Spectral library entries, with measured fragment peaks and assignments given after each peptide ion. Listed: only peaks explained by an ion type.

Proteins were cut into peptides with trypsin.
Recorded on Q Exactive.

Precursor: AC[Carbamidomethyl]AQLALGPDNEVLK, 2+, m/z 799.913
871.456:1000 y8
232.074:495 b2
984.535:356 y9
360.134:276 int. C[Carbamidomethyl]AQ
456.174:212 int. PDNE
303.112:187 b3
602.348:139 y5
814.432:127 y7
1168.651:124 y11
200.103:105 int. AQ
544.253:89 b5
242.149:67 int. QL
339.203:67 int. ALGP
268.164:61 int. LGP
313.187:61 int. AQL
204.080:54 a2
185.129:46 int. LA
213.087:41 int. PD
185.092:39 int. PD-CO
Reliability: firm

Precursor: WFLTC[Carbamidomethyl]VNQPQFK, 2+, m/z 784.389
519.293:1000 y4
306.160:655 a2
334.155:284 b2
159.091:269 W immonium
294.181:263 y2
226.118:251 int. QP
761.391:250 y6
1020.488:212 y8
1121.542:177 y9
630.329:136 y5-NH3
405.216:116 y3-NH3
373.185:103 int. PQF
232.111:94 int. C[Carbamidomethyl]V-CO
860.460:79 y7
1234.633:69 y10
1104.518:54 y9-NH3
262.085:50 int. TC[Carbamidomethyl]
215.139:41 int. LT
243.108:39 int. NQ
361.153:37 int. TC[Carbamidomethyl]V
404.228:35 y3-H2O
475.197:34 int. TC[Carbamidomethyl]VN
422.238:33 y3
260.106:32 int. C[Carbamidomethyl]V
447.243:32 b3
Reliability: firm